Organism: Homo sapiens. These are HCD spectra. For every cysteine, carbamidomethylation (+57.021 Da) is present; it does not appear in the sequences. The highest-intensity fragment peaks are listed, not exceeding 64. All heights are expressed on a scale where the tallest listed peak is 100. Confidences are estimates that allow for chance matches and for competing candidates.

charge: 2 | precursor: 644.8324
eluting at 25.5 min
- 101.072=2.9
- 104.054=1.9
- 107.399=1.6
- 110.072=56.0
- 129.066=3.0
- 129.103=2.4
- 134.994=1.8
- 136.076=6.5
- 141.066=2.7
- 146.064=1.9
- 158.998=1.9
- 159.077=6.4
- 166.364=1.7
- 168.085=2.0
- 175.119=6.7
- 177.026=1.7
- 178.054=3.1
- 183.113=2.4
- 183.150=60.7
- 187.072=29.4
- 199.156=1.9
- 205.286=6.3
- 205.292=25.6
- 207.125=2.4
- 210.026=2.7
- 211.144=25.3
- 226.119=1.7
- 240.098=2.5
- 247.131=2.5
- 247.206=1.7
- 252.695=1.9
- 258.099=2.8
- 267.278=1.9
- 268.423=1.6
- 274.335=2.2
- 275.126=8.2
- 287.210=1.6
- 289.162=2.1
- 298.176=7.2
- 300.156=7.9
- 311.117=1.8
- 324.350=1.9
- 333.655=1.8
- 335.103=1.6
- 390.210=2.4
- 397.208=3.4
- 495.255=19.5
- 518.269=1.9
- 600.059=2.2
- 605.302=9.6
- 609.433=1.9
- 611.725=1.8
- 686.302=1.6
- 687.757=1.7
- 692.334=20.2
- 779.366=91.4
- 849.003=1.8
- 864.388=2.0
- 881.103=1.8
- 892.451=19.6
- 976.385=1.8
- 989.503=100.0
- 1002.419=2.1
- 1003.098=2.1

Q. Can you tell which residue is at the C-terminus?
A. Arginine [R].

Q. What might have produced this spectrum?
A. GEIPISSSQTNR - 99%

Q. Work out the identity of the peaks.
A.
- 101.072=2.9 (imm(Q))
- 104.054=1.9 (none)
- 107.399=1.6 (none)
- 110.072=56.0 (none)
- 129.066=3.0 (none)
- 129.103=2.4 (none)
- 134.994=1.8 (none)
- 136.076=6.5 (none)
- 141.066=2.7 (none)
- 146.064=1.9 (none)
- 158.998=1.9 (none)
- 159.077=6.4 (a2)
- 166.364=1.7 (none)
- 168.085=2.0 (none)
- 175.119=6.7 (y1)
- 177.026=1.7 (none)
- 178.054=3.1 (none)
- 183.113=2.4 (none)
- 183.150=60.7 (int(IP-28))
- 187.072=29.4 (b2)
- 199.156=1.9 (none)
- 205.286=6.3 (none)
- 205.292=25.6 (none)
- 207.125=2.4 (none)
- 210.026=2.7 (none)
- 211.144=25.3 (int(IP))
- 226.119=1.7 (none)
- 240.098=2.5 (none)
- 247.131=2.5 (none)
- 247.206=1.7 (none)
- 252.695=1.9 (none)
- 258.099=2.8 (none)
- 267.278=1.9 (none)
- 268.423=1.6 (none)
- 274.335=2.2 (none)
- 275.126=8.2 (none)
- 287.210=1.6 (none)
- 289.162=2.1 (y2)
- 298.176=7.2 (int(PIS))
- 300.156=7.9 (b3)
- 311.117=1.8 (none)
- 324.350=1.9 (none)
- 333.655=1.8 (none)
- 335.103=1.6 (none)
- 390.210=2.4 (y3)
- 397.208=3.4 (b4)
- 495.255=19.5 (y9^2)
- 518.269=1.9 (y4)
- 600.059=2.2 (none)
- 605.302=9.6 (y5)
- 609.433=1.9 (none)
- 611.725=1.8 (none)
- 686.302=1.6 (none)
- 687.757=1.7 (none)
- 692.334=20.2 (y6)
- 779.366=91.4 (y7)
- 849.003=1.8 (none)
- 864.388=2.0 (none)
- 881.103=1.8 (none)
- 892.451=19.6 (y8)
- 976.385=1.8 (none)
- 989.503=100.0 (y9)
- 1002.419=2.1 (none)
- 1003.098=2.1 (none)

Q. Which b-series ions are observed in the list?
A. b2, b3 and b4.

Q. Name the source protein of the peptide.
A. STAGA complex 65 subunit gamma (SUPT7L, O94864), residues 8 to 19.